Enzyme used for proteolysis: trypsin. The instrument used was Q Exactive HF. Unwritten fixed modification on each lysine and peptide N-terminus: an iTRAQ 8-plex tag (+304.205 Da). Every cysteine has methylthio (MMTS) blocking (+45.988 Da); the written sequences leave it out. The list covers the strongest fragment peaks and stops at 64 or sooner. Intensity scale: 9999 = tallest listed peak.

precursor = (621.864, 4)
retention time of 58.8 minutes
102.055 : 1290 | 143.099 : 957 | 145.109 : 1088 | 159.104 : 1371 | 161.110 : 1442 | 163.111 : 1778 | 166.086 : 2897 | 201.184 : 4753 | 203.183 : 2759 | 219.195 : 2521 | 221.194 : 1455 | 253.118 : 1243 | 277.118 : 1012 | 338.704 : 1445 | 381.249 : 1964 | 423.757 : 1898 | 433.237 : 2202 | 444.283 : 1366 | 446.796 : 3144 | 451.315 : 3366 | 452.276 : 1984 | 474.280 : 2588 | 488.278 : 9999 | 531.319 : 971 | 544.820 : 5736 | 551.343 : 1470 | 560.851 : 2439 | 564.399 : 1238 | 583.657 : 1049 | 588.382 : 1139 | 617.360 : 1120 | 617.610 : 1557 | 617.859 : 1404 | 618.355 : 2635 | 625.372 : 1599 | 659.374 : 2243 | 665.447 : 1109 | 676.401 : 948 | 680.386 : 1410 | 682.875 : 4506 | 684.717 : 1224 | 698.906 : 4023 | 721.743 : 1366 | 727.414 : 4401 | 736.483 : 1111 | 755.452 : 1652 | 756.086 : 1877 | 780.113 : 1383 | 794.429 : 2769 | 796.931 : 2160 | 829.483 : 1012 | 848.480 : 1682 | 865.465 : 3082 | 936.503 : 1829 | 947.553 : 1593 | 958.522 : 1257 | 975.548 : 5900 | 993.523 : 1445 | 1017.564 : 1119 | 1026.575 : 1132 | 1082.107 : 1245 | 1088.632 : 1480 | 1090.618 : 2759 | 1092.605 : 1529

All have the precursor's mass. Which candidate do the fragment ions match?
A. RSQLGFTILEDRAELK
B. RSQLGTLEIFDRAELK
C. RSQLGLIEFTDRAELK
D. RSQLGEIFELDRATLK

Final answer: D, RSQLGEIFELDRATLK. Matching b and y ions: 7 for A, 9 for B, 7 for C and 22 for D.

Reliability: almost certain
Fragment matches:
- 102.055: Imm-E
- 277.118: int(FE)
- 338.704: b3++
- 423.757: b5++
- 446.796: y5++
- 451.315: y1
- 488.278: b6++
- 531.319: b2-NH3
- 544.820: b7++
- 560.851: y7++
- 564.399: y2
- 583.657: b12+++
- 617.360: p-H2O++++
- 617.610: p-NH3++++
- 617.859: p-NH3++++ isotope
- 618.355: b8++
- 625.372: y8++
- 659.374: b3-NH3
- 665.447: y3
- 676.401: b3
- 682.875: b9++
- 698.906: y9++
- 736.483: y4
- 755.452: y10++
- 796.931: b11++
- 829.483: b5-NH3
- 848.480: y12++
- 947.553: a6
- 958.522: b6-NH3
- 975.548: b6
- 1017.564: b15++
- 1088.632: b7